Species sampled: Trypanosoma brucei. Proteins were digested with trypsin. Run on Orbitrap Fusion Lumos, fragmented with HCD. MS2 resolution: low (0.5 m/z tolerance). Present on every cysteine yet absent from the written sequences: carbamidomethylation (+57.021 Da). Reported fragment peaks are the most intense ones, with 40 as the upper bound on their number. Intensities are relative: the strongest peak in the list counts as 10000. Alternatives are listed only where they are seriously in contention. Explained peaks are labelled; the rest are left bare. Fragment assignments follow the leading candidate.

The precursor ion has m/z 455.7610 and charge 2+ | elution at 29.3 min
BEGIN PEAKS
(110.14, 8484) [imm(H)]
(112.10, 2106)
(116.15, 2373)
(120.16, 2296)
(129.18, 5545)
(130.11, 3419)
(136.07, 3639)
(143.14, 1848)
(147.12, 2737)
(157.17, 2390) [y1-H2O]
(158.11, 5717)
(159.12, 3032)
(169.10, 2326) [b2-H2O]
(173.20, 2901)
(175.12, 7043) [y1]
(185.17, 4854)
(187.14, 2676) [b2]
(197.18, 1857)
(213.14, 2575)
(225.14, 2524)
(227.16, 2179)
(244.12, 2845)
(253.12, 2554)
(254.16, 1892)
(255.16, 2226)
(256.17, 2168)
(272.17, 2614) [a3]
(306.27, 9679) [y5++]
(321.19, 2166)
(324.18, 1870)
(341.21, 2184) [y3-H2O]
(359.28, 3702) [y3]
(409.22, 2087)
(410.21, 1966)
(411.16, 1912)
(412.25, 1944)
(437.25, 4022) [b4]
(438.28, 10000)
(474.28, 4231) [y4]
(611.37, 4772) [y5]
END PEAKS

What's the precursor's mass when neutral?
A neutral mass of 909.507 Da follows from (m/z − 1.00728) × 2.

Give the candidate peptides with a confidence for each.
  VSIHDAIR - 99%